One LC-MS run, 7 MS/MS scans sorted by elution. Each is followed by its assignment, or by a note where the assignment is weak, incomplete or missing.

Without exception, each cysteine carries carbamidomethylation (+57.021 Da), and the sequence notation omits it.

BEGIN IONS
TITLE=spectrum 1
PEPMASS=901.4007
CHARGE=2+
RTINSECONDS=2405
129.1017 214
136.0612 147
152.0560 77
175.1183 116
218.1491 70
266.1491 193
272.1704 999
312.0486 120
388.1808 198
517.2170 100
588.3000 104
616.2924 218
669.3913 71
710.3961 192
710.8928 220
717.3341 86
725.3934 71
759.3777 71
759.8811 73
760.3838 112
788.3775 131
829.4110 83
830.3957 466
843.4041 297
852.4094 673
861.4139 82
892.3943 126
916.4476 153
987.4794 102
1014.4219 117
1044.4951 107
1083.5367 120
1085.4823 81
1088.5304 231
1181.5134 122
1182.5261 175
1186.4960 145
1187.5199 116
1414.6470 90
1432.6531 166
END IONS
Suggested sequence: KGSDEVTASSAATGTS[Phospho]PR (65%); KGSDEVTASS[Phospho]AATGTSPR (20%); another sequence or form (15%)
Protein match: Calpastatin (Cast, P27321); Taxon: Rattus norvegicus
What each peak is under the best match: {"y1": 175.1183, "y2": 272.1704, "y10": 1014.4219, "y12": 1186.4960, "b4": 388.1808, "b5": 517.2170, "b6": 616.2924, "b7": 717.3341, "b8": 788.3775, "y9-H3PO4": 829.4110, "y10-H3PO4": 916.4476, "y11-H3PO4": 987.4794, "y12-H3PO4": 1088.5304, "b16-H3PO4": 1432.6531, "a6": 588.3000, "a8": 760.3838, "precursor-H3PO4++": 852.4094, "precursor-H2O++": 892.3943}

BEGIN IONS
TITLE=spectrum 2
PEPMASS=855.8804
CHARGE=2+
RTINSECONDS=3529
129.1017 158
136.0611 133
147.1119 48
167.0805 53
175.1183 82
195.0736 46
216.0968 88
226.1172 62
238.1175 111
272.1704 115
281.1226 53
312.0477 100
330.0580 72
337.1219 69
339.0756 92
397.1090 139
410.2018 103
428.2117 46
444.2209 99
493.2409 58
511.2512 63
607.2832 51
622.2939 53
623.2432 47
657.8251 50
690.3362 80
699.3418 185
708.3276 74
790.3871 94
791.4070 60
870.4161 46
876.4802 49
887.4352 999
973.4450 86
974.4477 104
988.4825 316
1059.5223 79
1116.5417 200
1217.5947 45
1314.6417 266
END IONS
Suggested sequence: NTT[Phospho]PTGATPPAGMASTR (99%)
Elemental formula: C66H112N21O28PS; Monoisotopic mass: 1709.7444 Da; Protein match: Microtubule-associated protein 4 (Map4, Q5M7W5); Taxon: Rattus norvegicus
What each peak is: {"y1": 175.1183, "y6": 622.2939, "y8": 790.3871, "y9": 887.4352, "y9++": 444.2209, "y10": 988.4825, "y11": 1059.5223, "y12": 1116.5417, "y13": 1217.5947, "y14": 1314.6417, "y14++": 657.8251, "b2": 216.0968, "b3": 397.1090, "y9-NH3": 870.4161, "y15-H3PO4++": 699.3418, "int. PAG": 226.1172, "int. PTGAT": 428.2117}

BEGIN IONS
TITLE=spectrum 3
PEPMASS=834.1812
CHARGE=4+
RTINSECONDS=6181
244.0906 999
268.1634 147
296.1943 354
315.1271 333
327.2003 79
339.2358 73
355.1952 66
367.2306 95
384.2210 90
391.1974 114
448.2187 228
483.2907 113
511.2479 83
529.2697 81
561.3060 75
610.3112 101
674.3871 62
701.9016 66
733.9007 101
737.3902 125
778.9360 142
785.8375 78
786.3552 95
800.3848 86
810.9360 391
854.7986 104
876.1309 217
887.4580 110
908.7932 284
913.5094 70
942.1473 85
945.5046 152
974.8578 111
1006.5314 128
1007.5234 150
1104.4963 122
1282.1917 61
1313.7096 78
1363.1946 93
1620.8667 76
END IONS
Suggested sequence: DQAPVVPGSLKGQS[Phospho]PTAPGPPKDQGAVLLGPM[Oxidation]K (75%); DQAPVVPGS[Phospho]LKGQSPTAPGPPKDQGAVLLGPM[Oxidation]K (15%)
Protein match: Microtubule-associated protein 6 (Map6, Q63560); Taxon: Rattus norvegicus
What each peak is under the best match: {"y3": 391.1974, "y4": 448.2187, "y5": 561.3060, "y6": 674.3871, "y14++": 733.9007, "y16": 1620.8667, "y16++": 810.9360, "y19++": 945.5046, "y27+++": 908.7932, "b2": 244.0906, "b3": 315.1271, "b5": 511.2479, "b6": 610.3112, "y3-CH4SO": 327.2003, "y4-CH4SO": 384.2210, "y14-CH4SO++": 701.9016, "y16-CH4SO++": 778.9360, "y19-CH4SO++": 913.5094, "y27-H3PO4++": 1313.7096, "int. APV": 268.1634, "int. PVV": 296.1943, "int. PGSL": 355.1952, "int. APVV": 367.2306, "int. PGSLK": 483.2907}

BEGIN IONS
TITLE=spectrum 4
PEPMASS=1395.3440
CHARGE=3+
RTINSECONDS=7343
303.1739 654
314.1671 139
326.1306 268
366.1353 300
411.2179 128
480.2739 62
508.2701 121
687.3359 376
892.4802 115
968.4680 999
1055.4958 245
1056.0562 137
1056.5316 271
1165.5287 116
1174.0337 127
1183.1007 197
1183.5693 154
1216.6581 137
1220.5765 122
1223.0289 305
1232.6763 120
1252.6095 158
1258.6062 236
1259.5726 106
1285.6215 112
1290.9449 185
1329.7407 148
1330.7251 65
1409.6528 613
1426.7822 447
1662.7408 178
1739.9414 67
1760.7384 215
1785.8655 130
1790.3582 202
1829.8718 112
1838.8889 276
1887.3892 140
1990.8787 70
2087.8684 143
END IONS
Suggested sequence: LEAPPPPNLGSGLGTKPLPPYPTEPSS[Phospho]PEQSPPSPATDQR (75%); LEAPPPPNLGSGLGTKPLPPYPTEPS[Phospho]SPEQSPPSPATDQR (10%)
What each peak is under the best match: {"y2": 303.1739, "y6": 687.3359, "y9": 968.4680, "y10": 1055.4958, "y11": 1183.5693, "y13": 1409.6528, "y16": 1760.7384, "y19": 2087.8684, "y22++": 1223.0289, "y34++": 1790.3582, "y35++": 1838.8889, "y36++": 1887.3892, "y37+++": 1290.9449, "b3": 314.1671, "b4": 411.2179, "b5": 508.2701, "b18": 1739.9414, "y11-H2O": 1165.5287, "y16-H3PO4": 1662.7408, "y22-H3PO4++": 1174.0337, "y35-H2O++": 1829.8718, "b11-NH3": 1056.5316, "a5": 480.2739}

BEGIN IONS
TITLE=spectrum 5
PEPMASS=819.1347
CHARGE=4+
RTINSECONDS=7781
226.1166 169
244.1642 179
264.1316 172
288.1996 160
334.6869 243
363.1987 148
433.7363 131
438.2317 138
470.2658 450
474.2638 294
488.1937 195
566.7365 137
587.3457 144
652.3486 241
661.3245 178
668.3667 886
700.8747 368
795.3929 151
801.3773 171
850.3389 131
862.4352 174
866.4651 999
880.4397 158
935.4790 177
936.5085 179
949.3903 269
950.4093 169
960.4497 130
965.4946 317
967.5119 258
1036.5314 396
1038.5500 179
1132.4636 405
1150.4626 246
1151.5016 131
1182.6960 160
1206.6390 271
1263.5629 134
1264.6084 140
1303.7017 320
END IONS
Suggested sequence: SPGAFDMSGVGGSLAESVGS[Phospho]PPPAATPTPTPPTR (40%); SPGAFDMSGVGGSLAES[Phospho]VGSPPPAATPTPTPPTR (35%); SPGAFDMSGVGGS[Phospho]LAESVGSPPPAATPTPTPPTR (5%); another sequence or form (20%)
Protein match: Epsin-1 (Epn1, O88339); Taxon: Rattus norvegicus
What each peak is under the best match: {"y4": 470.2658, "y6": 668.3667, "y6++": 334.6869, "y8": 866.4651, "y8++": 433.7363, "y9": 967.5119, "y10": 1038.5500, "y12": 1206.6390, "y13++": 652.3486, "y14++": 700.8747, "b9": 850.3389, "b14": 1263.5629, "b13-H2O": 1132.4636, "int. PGA": 226.1166, "int. PPPA": 363.1987, "int. PPAAT": 438.2317}

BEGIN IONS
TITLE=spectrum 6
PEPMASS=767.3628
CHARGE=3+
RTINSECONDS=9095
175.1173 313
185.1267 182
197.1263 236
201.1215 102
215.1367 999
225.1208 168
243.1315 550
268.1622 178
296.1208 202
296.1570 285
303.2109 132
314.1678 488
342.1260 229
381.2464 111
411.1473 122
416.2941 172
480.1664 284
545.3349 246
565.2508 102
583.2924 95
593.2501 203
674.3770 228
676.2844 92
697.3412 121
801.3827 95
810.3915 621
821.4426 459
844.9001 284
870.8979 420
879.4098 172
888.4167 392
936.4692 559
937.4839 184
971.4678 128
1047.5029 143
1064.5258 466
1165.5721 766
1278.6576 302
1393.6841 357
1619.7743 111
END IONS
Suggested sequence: ELALSS[Phospho]PEDLTQDFEELKR (98%)
Elemental formula: C96H155N24O39P; Monoisotopic mass: 2299.0621 Da
What each peak is: {"y1": 175.1173, "y2": 303.2109, "y3": 416.2941, "y4": 545.3349, "y5": 674.3770, "y6": 821.4426, "y7": 936.4692, "y8": 1064.5258, "y9": 1165.5721, "y9++": 583.2924, "y10": 1278.6576, "y11": 1393.6841, "y11++": 697.3412, "y13": 1619.7743, "y13++": 810.3915, "b2": 243.1315, "b3": 314.1678, "y8-NH3": 1047.5029, "y13-H2O++": 801.3827, "y14-H3PO4++": 844.9001, "y15-H3PO4++": 888.4167, "b2-H2O": 225.1208, "b3-H2O": 296.1570, "a2": 215.1367, "int. LA": 185.1267, "int. LS": 201.1215, "int. PED": 342.1260}

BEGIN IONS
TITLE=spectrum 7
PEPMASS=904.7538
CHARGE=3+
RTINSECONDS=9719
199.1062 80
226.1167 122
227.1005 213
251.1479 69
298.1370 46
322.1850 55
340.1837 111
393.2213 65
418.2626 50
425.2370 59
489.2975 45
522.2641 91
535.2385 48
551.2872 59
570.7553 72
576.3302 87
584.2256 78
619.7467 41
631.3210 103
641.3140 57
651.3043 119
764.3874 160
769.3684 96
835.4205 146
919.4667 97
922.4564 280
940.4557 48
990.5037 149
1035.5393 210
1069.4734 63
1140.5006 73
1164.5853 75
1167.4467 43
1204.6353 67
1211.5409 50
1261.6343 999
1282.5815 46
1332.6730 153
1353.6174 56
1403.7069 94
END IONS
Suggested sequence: LS[Phospho]LESEGANEGAAAAPELSALEEAFR (75%); LSLES[Phospho]EGANEGAAAAPELSALEEAFR (25%)
Protein match: Tubulin polymerization-promoting protein (Tppp, D3ZQL7); Taxon: Rattus norvegicus
What each peak is under the best match: {"y2": 322.1850, "y3": 393.2213, "y4": 522.2641, "y5": 651.3043, "y6": 764.3874, "y7": 835.4205, "y8": 922.4564, "y9": 1035.5393, "y10": 1164.5853, "y11": 1261.6343, "y11++": 631.3210, "y12": 1332.6730, "y13": 1403.7069, "b11": 1167.4467, "b4-H3PO4": 425.2370, "b6-H3PO4": 641.3140, "b8-H3PO4": 769.3684, "b11-H3PO4": 1069.4734, "b12-H3PO4": 1140.5006, "b13-H3PO4": 1211.5409, "b14-H3PO4": 1282.5815, "b15-H3PO4": 1353.6174, "int. PE-CO": 199.1062, "int. PE": 227.1005, "int. APE": 298.1370, "int. PEL": 340.1837}

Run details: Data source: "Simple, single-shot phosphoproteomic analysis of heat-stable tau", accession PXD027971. Species listed for the study: Macaca mulatta and Rattus norvegicus. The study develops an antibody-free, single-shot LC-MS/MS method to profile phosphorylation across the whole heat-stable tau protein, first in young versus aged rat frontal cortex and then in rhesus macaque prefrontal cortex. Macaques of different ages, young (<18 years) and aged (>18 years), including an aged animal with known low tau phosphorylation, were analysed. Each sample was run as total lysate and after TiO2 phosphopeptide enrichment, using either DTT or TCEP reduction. The digest was prepared with trypsin. Which instrument? Q Exactive.